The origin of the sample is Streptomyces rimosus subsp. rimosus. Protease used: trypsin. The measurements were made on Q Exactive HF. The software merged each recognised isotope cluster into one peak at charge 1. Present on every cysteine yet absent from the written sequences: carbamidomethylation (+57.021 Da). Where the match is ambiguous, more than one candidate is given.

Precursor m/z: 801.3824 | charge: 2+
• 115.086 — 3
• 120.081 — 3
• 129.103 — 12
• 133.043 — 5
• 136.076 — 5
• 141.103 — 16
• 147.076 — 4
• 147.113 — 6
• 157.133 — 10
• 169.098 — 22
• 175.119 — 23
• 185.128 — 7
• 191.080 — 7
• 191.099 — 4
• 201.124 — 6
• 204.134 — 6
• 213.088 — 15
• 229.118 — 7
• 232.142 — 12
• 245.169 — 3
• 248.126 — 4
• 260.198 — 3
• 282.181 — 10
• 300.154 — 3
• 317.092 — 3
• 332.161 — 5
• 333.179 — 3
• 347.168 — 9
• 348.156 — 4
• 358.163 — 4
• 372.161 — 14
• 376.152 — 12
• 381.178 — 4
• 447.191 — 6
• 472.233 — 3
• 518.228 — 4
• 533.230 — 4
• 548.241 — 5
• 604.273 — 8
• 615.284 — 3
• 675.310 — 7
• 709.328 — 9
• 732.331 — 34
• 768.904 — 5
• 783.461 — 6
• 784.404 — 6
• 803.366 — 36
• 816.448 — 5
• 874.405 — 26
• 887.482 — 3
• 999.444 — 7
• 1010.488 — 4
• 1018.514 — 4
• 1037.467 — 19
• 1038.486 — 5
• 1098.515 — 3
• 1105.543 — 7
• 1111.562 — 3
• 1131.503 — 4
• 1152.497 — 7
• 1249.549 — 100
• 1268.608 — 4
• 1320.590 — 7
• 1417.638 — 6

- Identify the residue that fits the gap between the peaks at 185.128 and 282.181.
  The gap amounts to 97.053; the matching residue is proline (P) at residue mass 97.053.

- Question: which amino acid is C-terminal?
  Arginine (R)

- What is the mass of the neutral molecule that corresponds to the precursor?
  M = (m/z − 1.00728) × 2 = 1600.750 Da.

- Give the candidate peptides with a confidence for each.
  ALPAPDYAAGAAADDGR
Probability correct: 0.99
Lower-ranked matches: none found

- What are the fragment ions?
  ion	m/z
y13	1249.549
y9	803.366
y8	732.331
y10	874.405
y1	175.119
int PA	169.098
y11	1037.467
int PA-CO	141.103
int PD	213.088
int PDY	376.152
y2	232.142
b3	282.181
a2	157.133
y3	347.168
y15 2+	709.328
y6	604.273
y7	675.310
b2	185.128
y14	1320.590
y12	1152.497
int APDY	447.191
y15	1417.638
immonium Y	136.076
int PDYAA	518.228
int PAPD	381.178
y5	533.230
int PAPDYA	615.284

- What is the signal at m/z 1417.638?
  For m/z 1417.638, the assignment is y15: the last 15 residues (PAPDYAAGAAADDGR), charge 1+.

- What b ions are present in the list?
  b2 and b3.

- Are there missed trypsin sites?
  Missed cleavages: none.